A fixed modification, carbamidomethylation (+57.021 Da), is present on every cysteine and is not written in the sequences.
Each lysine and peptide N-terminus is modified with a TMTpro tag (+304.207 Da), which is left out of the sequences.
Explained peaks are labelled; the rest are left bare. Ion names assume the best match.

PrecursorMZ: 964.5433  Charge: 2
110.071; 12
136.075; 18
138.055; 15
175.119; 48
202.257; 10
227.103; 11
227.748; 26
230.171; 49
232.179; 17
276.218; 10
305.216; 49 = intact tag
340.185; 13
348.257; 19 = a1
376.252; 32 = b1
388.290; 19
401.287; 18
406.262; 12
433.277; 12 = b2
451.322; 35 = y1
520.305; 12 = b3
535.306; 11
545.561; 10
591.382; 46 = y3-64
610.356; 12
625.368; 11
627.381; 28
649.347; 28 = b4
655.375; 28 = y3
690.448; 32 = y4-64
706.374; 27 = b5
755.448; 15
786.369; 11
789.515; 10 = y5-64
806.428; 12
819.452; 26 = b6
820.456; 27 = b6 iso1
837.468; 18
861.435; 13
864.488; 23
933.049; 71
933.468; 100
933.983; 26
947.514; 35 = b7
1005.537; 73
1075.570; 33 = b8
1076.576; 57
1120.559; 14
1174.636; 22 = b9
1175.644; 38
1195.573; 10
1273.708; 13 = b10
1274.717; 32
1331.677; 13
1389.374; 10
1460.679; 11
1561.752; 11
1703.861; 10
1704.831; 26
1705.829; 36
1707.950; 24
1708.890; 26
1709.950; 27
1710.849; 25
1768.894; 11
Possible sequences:
1) AGSEGLQQVVGM(ox)K (confidence 99%)
Mods: oxidation on M12
Chemical formula: C70[13C]14H144N18[15N]4O26S
Monoisotopic mass: 1927.0694 Da
Precursor error: +1.4 ppm
Backbone bonds with an ion: 11 of 12

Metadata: Sample organism: Homo sapiens. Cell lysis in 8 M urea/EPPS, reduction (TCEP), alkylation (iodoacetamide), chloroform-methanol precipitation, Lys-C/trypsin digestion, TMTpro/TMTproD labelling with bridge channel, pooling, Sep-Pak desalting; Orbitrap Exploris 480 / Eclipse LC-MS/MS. Sample details: material: cells. Protease used: trypsin. Note that fragmentation was by HCD.